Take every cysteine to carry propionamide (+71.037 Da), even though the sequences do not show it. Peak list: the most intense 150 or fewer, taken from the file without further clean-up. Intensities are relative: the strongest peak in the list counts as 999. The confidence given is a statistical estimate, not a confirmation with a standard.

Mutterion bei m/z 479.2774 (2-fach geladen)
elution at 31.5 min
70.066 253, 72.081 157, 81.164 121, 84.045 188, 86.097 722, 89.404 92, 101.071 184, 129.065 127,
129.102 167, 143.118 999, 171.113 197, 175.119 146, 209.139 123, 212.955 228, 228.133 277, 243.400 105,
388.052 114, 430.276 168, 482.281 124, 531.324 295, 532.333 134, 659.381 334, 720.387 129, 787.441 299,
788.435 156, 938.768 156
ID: GLGAQTAALR
ID confidence: 0.99
Elemental formula: C40H72N14O13
Calculated mass: 956.5403 Da
Precursor error: -0.1 ppm
Bonds covered: 6 of 9
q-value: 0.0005
Taxon: Bos taurus
Labelled peaks: immonium Q-NH3 at 84.05 | immonium L/I at 86.10 | immonium Q at 101.07 | int(GA) at 129.07 | a2 at 143.12 | b2 at 171.11 | y1 at 175.12 | b3 at 228.13 | y4 at 430.28 | y5 at 531.32 | y6 at 659.38 | y8 at 787.44

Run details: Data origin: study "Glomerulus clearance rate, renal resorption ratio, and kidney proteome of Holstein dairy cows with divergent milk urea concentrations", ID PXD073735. organism=Bos taurus. Proteolytic enzyme: trypsin. For these measurements the instrument was Q Exactive HF.